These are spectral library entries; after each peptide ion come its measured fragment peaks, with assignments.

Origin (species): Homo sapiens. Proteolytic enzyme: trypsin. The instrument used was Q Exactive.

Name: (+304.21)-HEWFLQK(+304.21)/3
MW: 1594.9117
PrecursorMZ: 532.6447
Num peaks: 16
305.213 15 cleaved tag
323.224 11
388.288 8
414.283 10
442.273 37 b1
451.319 100 y1
562.348 34 y2-NH3
571.314 92 b2
579.376 79 y2
692.462 40 y3
729.400 22 a3
757.394 26 b3
775.404 10
819.377 12
839.529 20 y4
904.459 26 b4
Conf.: 99%

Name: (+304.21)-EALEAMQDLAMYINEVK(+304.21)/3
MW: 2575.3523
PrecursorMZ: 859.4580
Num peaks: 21
351.923 17
375.136 27
451.319 100 y1
462.296 19
511.957 21
550.387 68 y2
618.375 21 b3
717.893 28
729.803 25
732.852 27
747.421 55 b4
793.470 57 y4
818.455 92 b5
906.556 41 y5
949.496 50 b6
959.780 40
1072.030 83
1124.617 53
1192.573 79 b8
1250.808 62
1406.714 70
Conf.: 99%